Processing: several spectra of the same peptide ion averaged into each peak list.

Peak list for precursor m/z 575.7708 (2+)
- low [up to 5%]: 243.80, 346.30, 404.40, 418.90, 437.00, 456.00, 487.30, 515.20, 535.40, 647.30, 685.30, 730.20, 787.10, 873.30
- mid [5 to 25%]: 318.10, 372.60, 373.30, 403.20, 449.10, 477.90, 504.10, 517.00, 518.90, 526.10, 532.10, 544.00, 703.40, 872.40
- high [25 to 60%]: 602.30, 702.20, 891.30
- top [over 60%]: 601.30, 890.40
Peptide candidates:
- LM[Oxidation]GMTPTGNGR, 99%
PTMs: oxidation on M2 | Share of listed intensity explained: 74% | Backbone bonds with an ion: 7 of 10 | Protein match: Metalloprotease TldD (tldD, P0AGG8) | Taxon: Escherichia coli | Residues whose order the peaks leave open: L1-M2, N9-R11
Explained peaks:
ion	m/z
y3+	346.30
y4+	403.20
y5+	504.10
y6+	601.30
y7+	702.20
y9+	890.40
b3+	318.10
b4+	449.10
b6+	647.30
y5-NH3+	487.30
y7-NH3+	685.30
y9-H2O+	872.40
b5-H2O+	532.10
b7-H2O+	730.20
y6+ M+1	602.30
y9+ M+1	891.30

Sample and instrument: The sample was prepared from Escherichia coli. Which fragmentation method? CID. Fragment tolerance: 0.5 m/z.